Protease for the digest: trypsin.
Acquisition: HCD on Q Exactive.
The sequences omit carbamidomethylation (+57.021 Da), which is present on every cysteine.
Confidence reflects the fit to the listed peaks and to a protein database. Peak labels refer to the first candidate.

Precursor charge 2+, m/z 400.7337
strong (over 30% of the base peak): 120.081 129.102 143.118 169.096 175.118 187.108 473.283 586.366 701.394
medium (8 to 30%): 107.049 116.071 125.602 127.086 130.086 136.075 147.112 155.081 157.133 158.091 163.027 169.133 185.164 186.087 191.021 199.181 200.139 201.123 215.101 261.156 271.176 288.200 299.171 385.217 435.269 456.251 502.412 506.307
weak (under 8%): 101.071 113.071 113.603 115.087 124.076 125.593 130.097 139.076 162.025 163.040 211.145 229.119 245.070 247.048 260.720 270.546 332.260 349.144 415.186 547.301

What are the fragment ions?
{"175.118": "y1", "288.200": "y2", "473.283": "y4", "586.366": "y5", "701.394": "y6", "215.101": "b2", "158.091": "y1-NH3", "271.176": "y2-NH3", "385.217": "y3-NH3", "456.251": "y4-NH3", "187.108": "a2", "186.087": "internal-AN", "201.123": "internal-DI-CO", "229.119": "internal-DI", "299.171": "internal-IAN"}

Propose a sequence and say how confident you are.
VDIANIR
Match probability: 98%

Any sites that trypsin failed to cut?
The peptide contains none.

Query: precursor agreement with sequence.
The m/z calculates to 400.7349, so the error is -2.9 ppm.